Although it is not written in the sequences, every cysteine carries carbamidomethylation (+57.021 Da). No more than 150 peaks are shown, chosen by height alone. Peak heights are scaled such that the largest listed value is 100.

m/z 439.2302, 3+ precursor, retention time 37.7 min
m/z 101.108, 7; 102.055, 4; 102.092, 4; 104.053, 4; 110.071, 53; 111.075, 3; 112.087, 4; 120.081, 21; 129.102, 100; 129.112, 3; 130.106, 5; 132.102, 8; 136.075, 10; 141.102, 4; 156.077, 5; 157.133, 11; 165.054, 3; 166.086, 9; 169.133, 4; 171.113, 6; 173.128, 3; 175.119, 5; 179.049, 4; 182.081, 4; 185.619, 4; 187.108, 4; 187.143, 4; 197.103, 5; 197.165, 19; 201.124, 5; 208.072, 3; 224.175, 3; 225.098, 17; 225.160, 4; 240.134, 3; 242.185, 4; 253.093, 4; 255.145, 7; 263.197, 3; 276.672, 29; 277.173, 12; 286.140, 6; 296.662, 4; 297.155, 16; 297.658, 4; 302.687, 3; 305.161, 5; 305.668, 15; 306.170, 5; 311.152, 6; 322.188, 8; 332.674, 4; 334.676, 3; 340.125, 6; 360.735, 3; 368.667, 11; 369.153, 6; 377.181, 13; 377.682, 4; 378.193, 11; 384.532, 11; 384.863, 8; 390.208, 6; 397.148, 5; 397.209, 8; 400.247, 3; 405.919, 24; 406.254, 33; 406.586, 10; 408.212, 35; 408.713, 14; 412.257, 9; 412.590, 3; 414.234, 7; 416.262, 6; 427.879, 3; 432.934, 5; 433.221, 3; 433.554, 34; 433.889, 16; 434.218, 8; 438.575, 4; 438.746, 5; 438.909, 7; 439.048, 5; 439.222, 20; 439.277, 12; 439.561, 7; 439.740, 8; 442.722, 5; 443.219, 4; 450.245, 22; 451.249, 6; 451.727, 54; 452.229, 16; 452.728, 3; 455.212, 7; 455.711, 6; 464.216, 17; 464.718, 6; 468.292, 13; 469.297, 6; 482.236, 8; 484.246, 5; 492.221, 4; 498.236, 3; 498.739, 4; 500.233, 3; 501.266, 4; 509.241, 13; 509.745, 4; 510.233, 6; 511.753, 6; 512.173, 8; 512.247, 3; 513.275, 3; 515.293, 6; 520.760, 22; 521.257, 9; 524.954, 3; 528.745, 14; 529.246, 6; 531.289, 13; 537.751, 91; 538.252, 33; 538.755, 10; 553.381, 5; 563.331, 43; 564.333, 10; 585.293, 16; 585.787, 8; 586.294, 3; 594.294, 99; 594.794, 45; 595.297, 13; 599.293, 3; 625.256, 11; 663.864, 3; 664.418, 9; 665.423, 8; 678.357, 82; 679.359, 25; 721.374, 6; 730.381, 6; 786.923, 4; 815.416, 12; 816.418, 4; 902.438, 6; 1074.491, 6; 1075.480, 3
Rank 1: KLGDSHDLQRF
Confidence: 99%
Close rivals: nothing close
Formula: C57H90N18O18
Calculated monoisotopic mass: 1314.6680 Da
Error: +0.5 ppm
Matched intensity: 55%
Backbone bonds with an ion: 10 of 10
Source protein: Spectrin alpha chain, non-erythrocytic 1 (SPTAN1, Q13813)
Protein's organism: Homo sapiens
Precursor neutral mass: 1314.669 Da
Peak annotations: [(101.108, "a1"), (110.071, "H immonium"), (111.075, "H immonium 13C"), (112.087, "R-NH3 immonium"), (120.081, "F immonium"), (129.112, "R immonium"), (141.102, "b3-H2O 2+"), (166.086, "y1"), (171.113, "internal LG"), (197.103, "internal SH-CO"), (224.175, "b2-H2O"), (225.098, "internal SH"), (225.160, "b2-NH3"), (242.185, "b2"), (253.093, "internal HD"), (286.140, "internal LGD"), (305.161, "y2-NH3"), (311.152, "b6-NH3 2+"), (322.188, "y2"), (340.125, "internal DSH"), (368.667, "b7-NH3 2+"), (377.181, "b7 2+"), (377.682, "b7 2+ 13C"), (397.148, "internal GDSH"), (397.209, "b4-NH3"), (408.212, "y6 2+"), (408.713, "y6 2+ 13C"), (414.234, "b4"), (433.554, "precursor-NH3 3+"), (433.889, "precursor-NH3 3+ 13C"), (442.722, "y7-H2O 2+"), (450.245, "y3"), (451.249, "y3 13C"), (451.727, "y7 2+"), (452.229, "y7 2+ 13C"), (452.728, "y7 2+ 13C2"), (500.233, "y8-H2O 2+"), (501.266, "b5"), (509.241, "y8 2+"), (509.745, "y8 2+ 13C"), (513.275, "internal DLQR"), (528.745, "y9-H2O 2+"), (529.246, "y9-H2O 2+ 13C"), (537.751, "y9 2+"), (538.252, "y9 2+ 13C"), (538.755, "y9 2+ 13C2"), (563.331, "y4"), (564.333, "y4 13C"), (585.293, "y10-H2O 2+"), (594.294, "y10 2+"), (594.794, "y10 2+ 13C"), (595.297, "y10 2+ 13C2"), (678.357, "y5"), (679.359, "y5 13C"), (815.416, "y6"), (816.418, "y6 13C"), (1074.491, "y9")]

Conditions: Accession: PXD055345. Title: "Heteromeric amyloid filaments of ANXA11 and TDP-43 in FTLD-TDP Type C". The sample was taken from Homo sapiens. Proteins were proteolysed with chymotrypsin. Run on Q Exactive Plus, fragmented with HCD.